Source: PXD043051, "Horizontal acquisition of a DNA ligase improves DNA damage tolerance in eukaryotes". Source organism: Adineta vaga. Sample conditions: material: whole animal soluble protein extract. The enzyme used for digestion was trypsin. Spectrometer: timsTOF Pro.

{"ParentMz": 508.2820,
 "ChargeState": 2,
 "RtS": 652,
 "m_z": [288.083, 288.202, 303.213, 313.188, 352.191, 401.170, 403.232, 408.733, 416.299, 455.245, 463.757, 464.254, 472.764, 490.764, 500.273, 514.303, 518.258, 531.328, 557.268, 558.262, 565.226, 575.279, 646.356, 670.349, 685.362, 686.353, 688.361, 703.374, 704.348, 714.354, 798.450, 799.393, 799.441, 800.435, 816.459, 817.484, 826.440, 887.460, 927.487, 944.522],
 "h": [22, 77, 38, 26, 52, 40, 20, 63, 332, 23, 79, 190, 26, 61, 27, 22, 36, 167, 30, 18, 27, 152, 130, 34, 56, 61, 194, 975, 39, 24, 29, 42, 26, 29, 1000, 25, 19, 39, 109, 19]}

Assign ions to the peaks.
303.213 y2 +RK; 416.299 y3 +I; 531.328 y4 +D; 646.356 y5 +D; 703.374 y6 +G; 352.191 y6++; 816.459 y7 +L; 408.733 y7++; 944.522 y8 +Q; 472.764 y8++; 313.188 b3 +AQL; 514.303 y4-NH3; 685.362 y6-H2O; 686.353 y6-NH3; 798.450 y7-H2O; 927.487 y8-NH3; 463.757 y8-H2O++; 464.254 y8-NH3++; 288.083 int(GDD); 401.170 int(LGDD)

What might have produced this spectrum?
AQLGDDIRK (near certain, 99%)